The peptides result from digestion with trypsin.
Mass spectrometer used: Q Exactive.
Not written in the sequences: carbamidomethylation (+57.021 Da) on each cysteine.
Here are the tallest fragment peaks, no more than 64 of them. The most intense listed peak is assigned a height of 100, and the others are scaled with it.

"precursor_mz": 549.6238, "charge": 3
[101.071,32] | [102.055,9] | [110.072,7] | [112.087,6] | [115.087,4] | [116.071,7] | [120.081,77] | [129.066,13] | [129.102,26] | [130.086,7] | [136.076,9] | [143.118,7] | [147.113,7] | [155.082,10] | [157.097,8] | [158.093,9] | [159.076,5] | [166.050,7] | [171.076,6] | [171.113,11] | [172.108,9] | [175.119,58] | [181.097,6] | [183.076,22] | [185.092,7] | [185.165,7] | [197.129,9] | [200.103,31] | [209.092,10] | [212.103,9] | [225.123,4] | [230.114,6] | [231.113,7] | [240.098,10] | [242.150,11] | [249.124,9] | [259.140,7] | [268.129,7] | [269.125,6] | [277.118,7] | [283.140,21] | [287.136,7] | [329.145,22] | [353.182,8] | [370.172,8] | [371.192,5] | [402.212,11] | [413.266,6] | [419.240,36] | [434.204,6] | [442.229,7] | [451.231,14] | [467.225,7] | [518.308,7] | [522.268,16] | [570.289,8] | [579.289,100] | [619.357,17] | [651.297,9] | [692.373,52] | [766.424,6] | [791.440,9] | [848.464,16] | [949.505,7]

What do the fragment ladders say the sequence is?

The neutral mass calculated from the precursor m/z 549.6238 and charge 3+ is 1645.850 Da.

y-ion ladder, read starting at the C-terminus, from H2O plus a proton (19.018):
y1 175.119: +156.101 = R
y3 451.231: +276.112 = tentatively E + F, order unknown
y4 522.268: +71.037 = A
y5 579.289: +57.021 = G
y6 692.373: +113.084 = L/I
y7 791.440: +99.067 = V
y8 848.464: +57.024 = G
y9 949.505: +101.041 = T
MH+ exceeds the last y ion by 697.35, corresponding to unidentified residues

Start at 1.007 (a proton) and follow the b series from the N-terminus:
b2 200.103: +199.096 = tentatively A + Q, order unknown
b3 329.145: +129.042 = E
b4 442.229: +113.084 = L/I
b5 570.289: +128.060 = Q

b 570.289 plus y 949.505 differs from the neutral mass plus two protons by 128.07 = Q

Partial sequence: [199.096 Da]ELQQTGVLGA[276.112 Da]R. Any L could be I.

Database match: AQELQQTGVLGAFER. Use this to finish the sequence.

The gap of 199.096 is AQ, calculated 199.096.
The gap of 276.112 is FE, calculated 276.111.
Whole peptide: calculated 1645.842 Da, measured 1645.850.

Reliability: 99%
Assignments:
- imm Q, 101.071
- imm E, 102.055
- imm R-NH3, 112.087
- imm F, 120.081
- internal-GA, 129.066
- internal-GV-CO, 129.102
- internal-LG-CO, 143.118
- internal-GV, 157.097
- y(1)-NH3, 158.093
- internal-TG, 159.076
- internal-LG, 171.113
- a(2), 172.108
- y(1), 175.119
- b(2)-NH3, 183.076
- b(2), 200.103
- internal-QT-H2O, 212.103
- internal-QT, 230.114
- internal-LQ, 242.150
- internal-FE-CO, 249.124
- internal-FE, 277.118
- y(2)-NH3, 287.136
- b(3), 329.145
- internal-QEL-H2O, 353.182
- internal-QEL, 371.192
- y(3)-NH3, 434.204
- b(4), 442.229
- y(3), 451.231
- y(4), 522.268
- b(5), 570.289
- y(5), 579.289
- y(6), 692.373
- y(7), 791.440
- y(8), 848.464
- y(9), 949.505